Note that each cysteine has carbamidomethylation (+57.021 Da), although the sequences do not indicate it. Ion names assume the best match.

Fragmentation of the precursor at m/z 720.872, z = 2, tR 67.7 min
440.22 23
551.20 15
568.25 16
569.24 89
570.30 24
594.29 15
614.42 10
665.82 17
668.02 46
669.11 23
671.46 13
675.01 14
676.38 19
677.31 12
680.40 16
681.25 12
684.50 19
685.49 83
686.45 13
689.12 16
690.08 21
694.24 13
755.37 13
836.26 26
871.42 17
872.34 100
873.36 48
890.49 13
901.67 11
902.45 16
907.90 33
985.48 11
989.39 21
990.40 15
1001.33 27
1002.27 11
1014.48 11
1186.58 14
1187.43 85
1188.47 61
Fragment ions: {"440.22": "y4", "569.24": "y5 +E", "755.37": "y7 +AD", "902.45": "y8 +F", "989.39": "y9 +S", "1187.43": "y11 +PT", "594.29": "y11^2", "872.34": "b8", "1001.33": "b9 +E", "551.20": "y5-H2O", "570.30": "y5+i", "873.36": "b8+i", "990.40": "y9+i", "1002.27": "b9+i", "1188.47": "y11+i"}
Suggested sequence: SR(+10.01)PTSFADELAAR(+10.01)
Confidence in the match: firm
PTMs: a heavy SILAC label on R2 and a heavy SILAC label on R13
Formula: C48[13C]12H97N11[15N]8O21
Theoretical neutral mass: 1439.7272 Da
Matched intensity: 53%
Bond coverage: 6 of 12

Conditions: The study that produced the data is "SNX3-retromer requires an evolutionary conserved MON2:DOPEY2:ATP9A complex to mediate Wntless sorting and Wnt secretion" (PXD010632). The sample material stems from Homo sapiens. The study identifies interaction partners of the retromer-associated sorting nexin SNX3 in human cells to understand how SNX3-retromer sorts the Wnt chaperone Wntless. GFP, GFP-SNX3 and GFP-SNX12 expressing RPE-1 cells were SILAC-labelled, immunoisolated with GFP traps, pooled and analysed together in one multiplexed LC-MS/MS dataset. Conditions of this sample: strain: RPE-1; material: cell lysate; extract: GFP nanotrap immunoprecipitation; silac channels: GFP (light), GFP-SNX3 (medium), GFP-SNX12 (heavy). Digestion was done with trypsin. MS instrument: LTQ Orbitrap Velos | fragmentation: CID. Fragment m/z values are accurate only to about 0.5.